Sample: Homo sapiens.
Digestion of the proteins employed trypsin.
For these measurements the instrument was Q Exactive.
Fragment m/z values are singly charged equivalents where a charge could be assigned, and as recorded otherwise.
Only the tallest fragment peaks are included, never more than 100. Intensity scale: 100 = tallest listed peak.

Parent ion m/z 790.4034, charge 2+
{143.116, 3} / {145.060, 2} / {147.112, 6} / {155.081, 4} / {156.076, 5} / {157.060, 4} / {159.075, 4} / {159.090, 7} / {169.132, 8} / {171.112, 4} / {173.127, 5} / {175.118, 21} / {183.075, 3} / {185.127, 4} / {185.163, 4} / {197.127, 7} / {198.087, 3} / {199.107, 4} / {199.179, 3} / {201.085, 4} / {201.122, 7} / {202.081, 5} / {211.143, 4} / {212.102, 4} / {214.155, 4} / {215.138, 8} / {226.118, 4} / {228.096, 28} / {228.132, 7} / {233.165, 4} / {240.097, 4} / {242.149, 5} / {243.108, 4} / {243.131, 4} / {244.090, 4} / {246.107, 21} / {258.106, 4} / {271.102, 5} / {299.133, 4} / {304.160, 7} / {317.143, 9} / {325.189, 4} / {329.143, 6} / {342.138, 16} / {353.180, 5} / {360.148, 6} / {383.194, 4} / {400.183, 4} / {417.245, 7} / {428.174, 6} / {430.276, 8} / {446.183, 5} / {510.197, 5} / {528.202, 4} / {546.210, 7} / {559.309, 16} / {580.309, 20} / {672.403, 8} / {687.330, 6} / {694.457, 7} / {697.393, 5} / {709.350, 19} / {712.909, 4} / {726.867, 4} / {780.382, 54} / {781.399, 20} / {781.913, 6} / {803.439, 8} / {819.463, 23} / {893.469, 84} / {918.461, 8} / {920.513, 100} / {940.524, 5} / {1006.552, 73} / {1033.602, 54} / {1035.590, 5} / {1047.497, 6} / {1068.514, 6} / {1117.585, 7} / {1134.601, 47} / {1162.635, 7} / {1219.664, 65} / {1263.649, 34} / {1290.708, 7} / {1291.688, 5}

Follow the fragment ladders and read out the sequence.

The precursor, m/z 790.4034 with charge state 2+, has neutral mass 1578.792 Da.

y series from the C-terminal end, starting value H2O + H+ (19.018):
y1 175.118: +156.100 = R
y2 304.160: +129.042 = E
y3 417.245: +113.085 = L/I
y4 580.309: +163.064 = Y
y5 709.350: +129.041 = E
y6 780.382: +71.032 = A
y7 893.469: +113.087 = L/I
y8 1006.552: +113.083 = L/I
y9 1134.601: +128.049 = Q
y10 1263.649: +129.048 = E
End of the y ladder to MH+: 316.15 = an unread stretch

Reading from the N-terminal end, the b series starts at a proton (1.007):
b 246.107: +245.100 = a gap, perhaps M + N
b 317.143: +71.036 = A
b 446.183: +129.040 = E
b 687.330: +241.147 = a gap, perhaps L/I + Q

What the steps support is [gap 245.100]AEQLLAEYLER; they leave the rest open. L is written for L/I.

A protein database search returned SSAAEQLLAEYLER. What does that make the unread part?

SSA accounts for the 245.100 gap (calc. 245.101).
Its calculated mass is 1578.789 Da, and the precursor gives 1578.792.

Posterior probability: 99%
What each peak is: 157.060 b2-H2O, 159.075 int(SA), 175.118 y1, 183.075 int(AE-H2O), 185.127 int(LA), 201.085 int(AE), 214.155 int(QL-CO), 215.138 int(LE-CO), 228.096 b3-H2O, 240.097 int(EQ-H2O), 242.149 int(QL), 243.131 int(LE), 246.107 b3, 258.106 int(EQ), 299.133 b4-H2O, 304.160 y2, 317.143 b4, 329.143 int(AEQ), 400.183 int(AAEQ), 417.245 y3, 428.174 b5-H2O, 446.183 b5, 580.309 y4, 687.330 b7, 709.350 y5, 780.382 y6, 781.399 p-H2O^2, 893.469 y7, 1006.552 y8, 1117.585 y9-NH3, 1134.601 y9, 1263.649 y10